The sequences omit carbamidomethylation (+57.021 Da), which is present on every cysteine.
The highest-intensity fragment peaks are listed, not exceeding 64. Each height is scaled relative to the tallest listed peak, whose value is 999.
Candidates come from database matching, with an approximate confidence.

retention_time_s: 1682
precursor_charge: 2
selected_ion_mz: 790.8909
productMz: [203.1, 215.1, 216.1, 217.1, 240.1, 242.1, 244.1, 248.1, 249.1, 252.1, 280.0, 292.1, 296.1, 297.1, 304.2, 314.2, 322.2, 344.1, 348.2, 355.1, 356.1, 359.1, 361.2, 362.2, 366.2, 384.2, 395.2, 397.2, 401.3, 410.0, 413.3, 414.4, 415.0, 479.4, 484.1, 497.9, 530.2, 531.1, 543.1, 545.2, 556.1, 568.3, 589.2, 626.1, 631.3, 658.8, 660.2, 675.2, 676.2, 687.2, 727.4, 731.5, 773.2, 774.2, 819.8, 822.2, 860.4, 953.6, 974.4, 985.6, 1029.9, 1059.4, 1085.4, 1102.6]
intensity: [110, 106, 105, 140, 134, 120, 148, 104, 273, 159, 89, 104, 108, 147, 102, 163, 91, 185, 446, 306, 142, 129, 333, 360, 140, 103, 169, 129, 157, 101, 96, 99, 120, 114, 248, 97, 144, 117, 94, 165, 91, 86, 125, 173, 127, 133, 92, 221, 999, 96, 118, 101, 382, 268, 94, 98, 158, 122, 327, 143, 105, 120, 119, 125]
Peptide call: TTYLQNGTAFEHAK
Reliability: almost certain, 99%
Mods: none
Molecular formula: C70H105N19O23
Calculated mass: 1579.7631 Da
Share of listed intensity explained: 21%
Backbone bonds with an ion: 8 of 13
Source protein: HTH-type transcriptional repressor NagR (nagR, O34817)
Taxon: Bacillus subtilis
Order not shown by the fragments: G7-A9, H12-K14
Annotation:
203.1 → b2
348.2 → b3-H2O
355.1 → y3
366.2 → b3
484.1 → y4
589.2 → b5-H2O
631.3 → y5
860.4 → y8
974.4 → y9
1085.4 → y10-NH3
1102.6 → y10

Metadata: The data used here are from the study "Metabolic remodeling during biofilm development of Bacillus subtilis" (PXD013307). The sample comes from Bacillus subtilis subsp. subtilis NCIB 3610 = ATCC 6051 = DSM 10. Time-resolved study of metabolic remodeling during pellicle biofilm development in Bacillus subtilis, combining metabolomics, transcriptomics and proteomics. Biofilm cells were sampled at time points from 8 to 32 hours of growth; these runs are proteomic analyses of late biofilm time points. The sample: strain: NCIB 3610; material: pellicle biofilm cells; time: 32 h. Peptides were generated by digestion with trypsin. Precursor fragmentation: HCD. Fragment tolerance: 0.5 m/z.